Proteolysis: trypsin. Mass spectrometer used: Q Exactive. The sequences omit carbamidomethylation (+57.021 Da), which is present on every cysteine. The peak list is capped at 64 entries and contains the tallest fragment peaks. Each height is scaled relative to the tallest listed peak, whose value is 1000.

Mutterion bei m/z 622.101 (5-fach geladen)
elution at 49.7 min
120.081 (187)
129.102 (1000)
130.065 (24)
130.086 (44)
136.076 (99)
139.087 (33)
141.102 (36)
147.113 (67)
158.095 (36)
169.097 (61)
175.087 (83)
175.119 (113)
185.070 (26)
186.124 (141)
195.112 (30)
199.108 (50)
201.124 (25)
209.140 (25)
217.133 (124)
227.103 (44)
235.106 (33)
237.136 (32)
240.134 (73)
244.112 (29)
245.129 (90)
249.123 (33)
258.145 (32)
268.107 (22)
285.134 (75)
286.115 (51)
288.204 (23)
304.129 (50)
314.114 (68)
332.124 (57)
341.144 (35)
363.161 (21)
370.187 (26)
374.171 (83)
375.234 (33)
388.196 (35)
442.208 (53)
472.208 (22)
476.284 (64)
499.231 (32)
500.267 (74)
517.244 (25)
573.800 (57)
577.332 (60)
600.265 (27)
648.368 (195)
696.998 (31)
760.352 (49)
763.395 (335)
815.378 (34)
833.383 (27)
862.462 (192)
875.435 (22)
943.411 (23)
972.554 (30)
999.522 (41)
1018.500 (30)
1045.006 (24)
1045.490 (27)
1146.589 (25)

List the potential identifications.
GKW(+15.99)EKPFEPENTKEEDFHVDATTTVR
Match probability: 90%

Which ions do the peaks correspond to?
120.081 (imm(F)) | 158.095 (y1-NH3) | 169.097 (b2-NH3) | 175.119 (y1) | 186.124 (b2) | 199.108 (internal EP-CO) | 201.124 (internal TV) | 209.140 (internal HV-CO) | 217.133 (internal PF-CO) | 227.103 (internal EP) | 237.136 (internal HV) | 240.134 (internal EK-H2O) | 245.129 (internal PF) | 258.145 (internal EK) | 285.134 (internal FH) | 304.129 (internal W(+15.99)E-CO) | 314.114 (internal W(+15.99)E-H2O) | 332.124 (internal W(+15.99)E) | 341.144 (internal PEN) | 370.187 (b3-H2O) | 374.171 (internal PFE) | 375.234 (y3) | 388.196 (b3) | 476.284 (y4) | 499.231 (b4-H2O) | 500.267 (y9 2+) | 517.244 (b4) | 573.800 (y10 2+) | 577.332 (y5) | 600.265 (internal PFEPE) | 648.368 (y6) | 696.998 (y18 3+) | 760.352 (y13 2+) | 763.395 (y7) | 862.462 (y8) | 999.522 (y9) | 1018.500 (b8) | 1045.006 (y18 2+) | 1045.490 (b17-H2O 2+) | 1146.589 (y10)

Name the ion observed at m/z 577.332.
That's y5 at m/z 577.332, in other words the last 5 residues (TTTVR), charge 1+.